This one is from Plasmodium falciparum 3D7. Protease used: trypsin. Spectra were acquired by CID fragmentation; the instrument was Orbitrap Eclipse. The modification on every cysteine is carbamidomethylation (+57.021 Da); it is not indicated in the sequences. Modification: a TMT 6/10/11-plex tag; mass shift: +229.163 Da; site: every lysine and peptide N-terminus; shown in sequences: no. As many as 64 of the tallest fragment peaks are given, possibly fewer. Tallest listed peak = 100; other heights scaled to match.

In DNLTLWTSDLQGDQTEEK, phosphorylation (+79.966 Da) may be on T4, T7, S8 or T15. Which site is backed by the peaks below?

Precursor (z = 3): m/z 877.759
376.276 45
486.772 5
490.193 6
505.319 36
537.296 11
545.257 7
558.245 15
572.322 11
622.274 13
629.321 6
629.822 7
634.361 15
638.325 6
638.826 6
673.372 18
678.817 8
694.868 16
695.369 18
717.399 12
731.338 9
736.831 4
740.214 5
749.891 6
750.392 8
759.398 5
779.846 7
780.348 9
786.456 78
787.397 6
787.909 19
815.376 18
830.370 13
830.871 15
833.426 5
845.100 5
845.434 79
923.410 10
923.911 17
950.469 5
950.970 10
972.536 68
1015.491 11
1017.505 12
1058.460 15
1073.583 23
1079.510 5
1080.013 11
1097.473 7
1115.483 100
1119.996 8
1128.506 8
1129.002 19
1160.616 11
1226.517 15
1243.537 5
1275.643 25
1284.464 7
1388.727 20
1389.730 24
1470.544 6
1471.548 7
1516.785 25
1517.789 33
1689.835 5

Judged by y(7) at 1115.483, b(9) at 1275.643 and b(11) at 1516.785, the fit is to T15 and not to S8. The observation of y(7) at 1115.483, b(9) at 1275.643 and b(11) at 1516.785 is consistent with T15 and inconsistent with T7. The signal assigned to b(5) at 786.456, b(6) at 972.536 and y(7) at 1115.483 is compatible with T15 and not with T4. T15 carries the modification: DNLTLWTSDLQGDQT[Phospho]EEK.

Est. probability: 0.99
Peaks accounted for: 376.28 -> y(1), 490.19 -> int WTSD, 505.32 -> y(2), 558.25 -> y(7) 2+, 572.32 -> b(3), 622.27 -> y(8) 2+, 629.82 -> y(9)-H3PO4 2+, 634.36 -> y(3), 673.37 -> b(4), 678.82 -> y(9) 2+, 717.40 -> y(4)-H3PO4, 779.85 -> y(11) 2+, 780.35 -> y(11) 2+ M+1, 786.46 -> b(5), 815.38 -> y(4), 830.37 -> y(12) 2+, 830.87 -> y(12) 2+ M+1, 845.10 -> precursor-H3PO4 3+, 923.41 -> y(13) 2+, 923.91 -> y(13) 2+ M+1, 972.54 -> b(6), 1017.51 -> y(7)-H3PO4, 1058.46 -> y(6), 1073.58 -> b(7), 1097.47 -> y(7)-H2O, 1115.48 -> y(7), 1160.62 -> b(8), 1226.52 -> y(8)-NH3, 1243.54 -> y(8), 1275.64 -> b(9), 1388.73 -> b(10), 1389.73 -> b(10) M+1, 1516.79 -> b(11), 1517.79 -> b(11) M+1